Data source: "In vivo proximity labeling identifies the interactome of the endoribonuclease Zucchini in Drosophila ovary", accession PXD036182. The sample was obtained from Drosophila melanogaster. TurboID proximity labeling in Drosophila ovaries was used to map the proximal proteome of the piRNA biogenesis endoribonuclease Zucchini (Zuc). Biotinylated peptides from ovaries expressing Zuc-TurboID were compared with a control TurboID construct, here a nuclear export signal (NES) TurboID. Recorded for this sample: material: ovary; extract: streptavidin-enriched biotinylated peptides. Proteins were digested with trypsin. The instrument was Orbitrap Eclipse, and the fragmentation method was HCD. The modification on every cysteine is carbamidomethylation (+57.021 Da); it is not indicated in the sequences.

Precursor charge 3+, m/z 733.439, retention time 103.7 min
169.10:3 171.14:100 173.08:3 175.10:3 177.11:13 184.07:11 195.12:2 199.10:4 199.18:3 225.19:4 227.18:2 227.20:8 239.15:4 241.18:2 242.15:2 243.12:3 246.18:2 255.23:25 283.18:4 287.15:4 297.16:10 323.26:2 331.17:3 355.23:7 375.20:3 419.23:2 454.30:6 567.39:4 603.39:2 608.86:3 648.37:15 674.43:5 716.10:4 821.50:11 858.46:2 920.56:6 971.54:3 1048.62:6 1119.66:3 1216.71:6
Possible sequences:
  LLQVLQSSLPAQVFAMLIVK - 99%
PTMs: none
Matched intensity: 26%
Cleavages seen: 12 of 19
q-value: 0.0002
Measured neutral mass: 2197.295 Da
Order not fixed by the main ion series: Q6-L9, M16-I18, V19-K20
Annotated peaks:
y2: 246.18
y5: 603.39
y6: 674.43
y7: 821.50
y8: 920.56
y9: 1048.62
y10: 1119.66
y11: 1216.71
y11^2: 608.86
b2: 227.18
b3: 355.23
b4: 454.30
b5: 567.39
a2: 199.18
PAQ internal: 297.16
QVF internal: 375.20